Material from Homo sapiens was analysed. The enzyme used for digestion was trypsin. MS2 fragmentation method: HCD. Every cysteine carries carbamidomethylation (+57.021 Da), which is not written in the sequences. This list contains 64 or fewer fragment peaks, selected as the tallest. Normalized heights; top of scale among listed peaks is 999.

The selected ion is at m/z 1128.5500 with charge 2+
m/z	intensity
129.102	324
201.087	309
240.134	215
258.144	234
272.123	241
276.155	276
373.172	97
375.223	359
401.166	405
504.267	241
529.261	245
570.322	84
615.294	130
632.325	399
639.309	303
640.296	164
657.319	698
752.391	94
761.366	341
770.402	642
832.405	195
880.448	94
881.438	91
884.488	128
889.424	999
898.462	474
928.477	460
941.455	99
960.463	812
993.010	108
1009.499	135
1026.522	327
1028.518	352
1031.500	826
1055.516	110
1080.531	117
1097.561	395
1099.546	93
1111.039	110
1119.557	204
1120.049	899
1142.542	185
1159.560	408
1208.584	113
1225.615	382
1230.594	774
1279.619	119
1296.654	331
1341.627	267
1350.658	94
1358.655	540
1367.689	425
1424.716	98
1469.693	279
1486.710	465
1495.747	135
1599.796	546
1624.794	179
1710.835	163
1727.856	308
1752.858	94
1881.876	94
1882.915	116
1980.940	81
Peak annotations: 276.155 -> y2 | 375.223 -> y3 | 504.267 -> y4 | 632.325 -> y5 | 761.366 -> y6 | 832.405 -> y7 | 889.424 -> y8 | 960.463 -> y9 | 1031.500 -> y10 | 1159.560 -> y11 | 1230.594 -> y12 | 1358.655 -> y13 | 1486.710 -> y14 | 1599.796 -> y15 | 1727.856 -> y16 | 928.477 -> y17^2+ | 1028.518 -> y19^2+ | 201.087 -> b2 | 272.123 -> b3 | 401.166 -> b4 | 529.261 -> b5 | 657.319 -> b6 | 770.402 -> b7 | 898.462 -> b8 | 1026.522 -> b9 | 1097.561 -> b10 | 1225.615 -> b11 | 1296.654 -> b12 | 1367.689 -> b13 | 1424.716 -> b14 | 1495.747 -> b15 | 1624.794 -> b16 | 1752.858 -> b17 | 1881.876 -> b18 | 941.455 -> b18^2+ | 129.102 -> y1-18 | 258.144 -> y2-18 | 615.294 -> y5-17 | 1142.542 -> y11-17 | 1341.627 -> y13-17 | 1469.693 -> y14-17 | 1710.835 -> y16-17 | 639.309 -> b6-18 | 640.296 -> b6-17 | 752.391 -> b7-18 | 880.448 -> b8-18 | 881.438 -> b8-17 | 1009.499 -> b9-17 | 1080.531 -> b10-17 | 1208.584 -> b11-17 | 1279.619 -> b12-17 | 1350.658 -> b13-17 | 373.172 -> a4 | 1119.557 -> p-18^2+ | 1120.049 -> p-17^2+
Suggested sequence: AEAEKQLQQAQAAGAEQEVEK
Confidence: high
Modifications: none | Chemical formula: C93H154N28O37 | Calculated mass: 2255.1030 Da | Error: -7.8 ppm | Share of listed intensity explained: 95% | Cleavages seen: 18 of 20 | Protein match: Flap endonuclease 1 (FEN1, P39748) | Position in protein: 105-125 | Species: Homo sapiens